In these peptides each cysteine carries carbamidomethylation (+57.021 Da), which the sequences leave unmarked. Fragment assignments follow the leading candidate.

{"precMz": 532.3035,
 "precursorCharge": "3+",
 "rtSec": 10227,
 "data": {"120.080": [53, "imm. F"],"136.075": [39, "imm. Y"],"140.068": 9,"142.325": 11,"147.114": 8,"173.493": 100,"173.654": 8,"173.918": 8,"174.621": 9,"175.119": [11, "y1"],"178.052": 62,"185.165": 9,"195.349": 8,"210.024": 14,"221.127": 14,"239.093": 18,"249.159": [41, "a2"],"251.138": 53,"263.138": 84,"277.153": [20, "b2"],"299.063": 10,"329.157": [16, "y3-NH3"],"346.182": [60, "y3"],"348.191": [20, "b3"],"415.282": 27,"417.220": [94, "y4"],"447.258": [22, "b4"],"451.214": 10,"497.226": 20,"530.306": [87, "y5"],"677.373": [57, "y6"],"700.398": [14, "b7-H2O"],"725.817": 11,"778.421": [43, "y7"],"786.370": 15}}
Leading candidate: YLAVLGTVTFLAGNR
Conf.: 0.99
Could also be: none
Modifications: none; Precursor error: +0.5 ppm; Bonds covered: 9 of 14; From protein: Dolichyl-diphosphooligosaccharide--protein glycosyltransferase subunit 2 (Rpn2, Q9DBG6); Location: 605-619

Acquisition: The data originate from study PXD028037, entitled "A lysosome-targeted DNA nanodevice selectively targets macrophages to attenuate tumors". Sample origin: Mus musculus. The protein sample was treated with trypsin for digestion. Fragmentation by HCD; spectra measured on Orbitrap Fusion Lumos.